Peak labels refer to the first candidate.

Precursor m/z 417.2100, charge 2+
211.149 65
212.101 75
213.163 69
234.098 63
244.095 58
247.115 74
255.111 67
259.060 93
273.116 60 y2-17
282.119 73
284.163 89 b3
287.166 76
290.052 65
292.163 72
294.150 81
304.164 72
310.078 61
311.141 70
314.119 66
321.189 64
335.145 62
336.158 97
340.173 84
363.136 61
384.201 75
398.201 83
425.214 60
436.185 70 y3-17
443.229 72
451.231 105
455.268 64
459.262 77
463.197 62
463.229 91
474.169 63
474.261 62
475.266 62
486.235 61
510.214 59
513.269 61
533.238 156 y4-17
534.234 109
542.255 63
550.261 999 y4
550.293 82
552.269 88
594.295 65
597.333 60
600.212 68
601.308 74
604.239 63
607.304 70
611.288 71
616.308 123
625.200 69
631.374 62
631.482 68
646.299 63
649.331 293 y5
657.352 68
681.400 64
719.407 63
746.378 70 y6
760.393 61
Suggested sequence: SPVPYDR
Est. probability: 0.85
Other candidates: another sequence or form 0.15
Modifications: none | Monoisotopic mass: 832.4079 Da | Precursor mass error: -3.0 ppm | Share of listed intensity explained: 30% | Bond coverage: 3 of 6 | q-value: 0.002 | Source protein: ATP-dependent 6-phosphofructokinase isozyme 1 (pfkA, P0A797) | Observed mass: 832.405 Da

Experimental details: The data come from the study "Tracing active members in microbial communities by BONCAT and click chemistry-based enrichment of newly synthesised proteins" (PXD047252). The study's record names Saccharomyces cerevisiae and Escherichia coli str. K-12 substr. W3110. The study develops a workflow to enrich newly synthesised proteins labelled by BONCAT (azidohomoalanine) using click chemistry and streptavidin affinity capture for metaproteomics. It was tested on a mixture of AHA-labelled E. coli shifted from glucose to lactose and unlabelled yeast. It was then applied to a laboratory biogas reactor community shifted from glucose to ethanol. Sample details: extract: newly synthesised protein eluate (amino acid-blocked streptavidin beads). Proteins were cut into peptides with trypsin. The data come from Bruker Daltonics timsTOF series.